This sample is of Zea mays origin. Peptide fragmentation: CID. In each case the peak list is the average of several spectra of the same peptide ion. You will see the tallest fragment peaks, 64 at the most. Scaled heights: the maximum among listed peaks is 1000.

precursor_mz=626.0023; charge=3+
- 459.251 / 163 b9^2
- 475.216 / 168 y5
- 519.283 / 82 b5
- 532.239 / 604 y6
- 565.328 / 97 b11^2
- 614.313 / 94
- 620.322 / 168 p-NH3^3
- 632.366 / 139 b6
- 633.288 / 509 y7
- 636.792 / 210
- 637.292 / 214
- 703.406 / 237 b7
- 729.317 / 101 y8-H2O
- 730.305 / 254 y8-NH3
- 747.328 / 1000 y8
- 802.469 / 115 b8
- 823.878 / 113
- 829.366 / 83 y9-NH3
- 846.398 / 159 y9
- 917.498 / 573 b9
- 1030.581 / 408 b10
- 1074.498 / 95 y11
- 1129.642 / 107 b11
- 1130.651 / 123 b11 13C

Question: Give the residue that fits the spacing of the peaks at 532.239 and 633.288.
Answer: Gap 101.049: threonine (T), residue mass 101.048.

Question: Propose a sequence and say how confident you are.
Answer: KYGAVLAVDLVNTGGGEGR (99%)

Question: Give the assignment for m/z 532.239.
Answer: Ion y6 is the peak at m/z 532.239: the last 6 residues (GGGEGR), charge 1+.

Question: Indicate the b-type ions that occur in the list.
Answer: b5, b6, b7, b8, b9, b10 and b11.

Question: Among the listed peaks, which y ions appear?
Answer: y5, y6, y7, y8, y9 and y11.

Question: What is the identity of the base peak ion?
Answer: The peak at m/z 747.328 is y8: the last 8 residues (NTGGGEGR), charge 1+.